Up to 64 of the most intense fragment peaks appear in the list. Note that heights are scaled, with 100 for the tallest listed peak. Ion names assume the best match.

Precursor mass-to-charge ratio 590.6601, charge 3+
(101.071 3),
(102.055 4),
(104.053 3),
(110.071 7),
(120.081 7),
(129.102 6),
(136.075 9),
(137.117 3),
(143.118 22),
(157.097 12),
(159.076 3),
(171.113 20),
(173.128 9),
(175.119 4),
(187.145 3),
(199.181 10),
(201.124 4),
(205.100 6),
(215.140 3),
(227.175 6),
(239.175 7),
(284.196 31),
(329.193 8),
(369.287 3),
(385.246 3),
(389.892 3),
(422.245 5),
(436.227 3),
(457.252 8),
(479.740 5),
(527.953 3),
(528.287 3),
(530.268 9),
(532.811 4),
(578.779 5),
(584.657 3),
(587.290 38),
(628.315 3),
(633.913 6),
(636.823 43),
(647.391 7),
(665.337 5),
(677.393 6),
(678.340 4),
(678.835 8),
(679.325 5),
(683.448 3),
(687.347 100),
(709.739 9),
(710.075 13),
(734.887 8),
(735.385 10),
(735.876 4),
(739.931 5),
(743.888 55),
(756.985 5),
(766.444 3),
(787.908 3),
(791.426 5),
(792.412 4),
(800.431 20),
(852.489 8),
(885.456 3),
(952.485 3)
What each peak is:
y1 +R 175.12
y3 +PG 329.19
y8++ 436.23
y9++ +S 479.74
y10++ +T 530.27
y11++ +N 587.29
y12++ +V 636.82
y13++ +T 687.35
y14++ +L 743.89
y15++ +L 800.43
b2 +GL 171.11
b3 +L 284.20
y11-NH3++ 578.78
y12-NH3++ 628.32
y13-H2O++ 678.34
y13-NH3++ 678.84
y14-H2O++ 734.89
y15-H2O++ 791.43
a2 143.12
precursor-H2O+++ 584.66
int TV-CO 173.13
int LT-CO 187.15
int LL-CO 199.18
int TV 201.12
int LT 215.14
int LL 227.18
imm. Q 101.07
y14-H2O++ M+1 735.39
Peptide: GLLLTVNTSSQNGRPGR (very strong, 99%)
Calculated mass: 1768.9544 Da; Intensity explained: 70%; Backbone bonds with an ion: 10 of 16; Protein: WD repeat and coiled-coil-containing protein (WDCP, Q9H6R7); Order not fixed by the main ion series: G1-L2, S10-R14, P15-G16

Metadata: Species of origin: Homo sapiens. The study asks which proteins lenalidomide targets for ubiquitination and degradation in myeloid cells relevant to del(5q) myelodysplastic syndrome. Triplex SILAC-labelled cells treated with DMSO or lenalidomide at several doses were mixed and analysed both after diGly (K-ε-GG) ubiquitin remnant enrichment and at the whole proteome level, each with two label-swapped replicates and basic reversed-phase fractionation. Sample conditions: extract: diGly (K-epsilon-GG) ubiquitin remnant enrichment; method: triplex SILAC (light/medium/heavy), basic reversed-phase fractionation, Q Exactive; silac mix: light lenalidomide 1 uM, medium lenalidomide 0.1 uM, heavy DMSO; fraction: 1. Digestion: trypsin. Note that fragmentation was by HCD.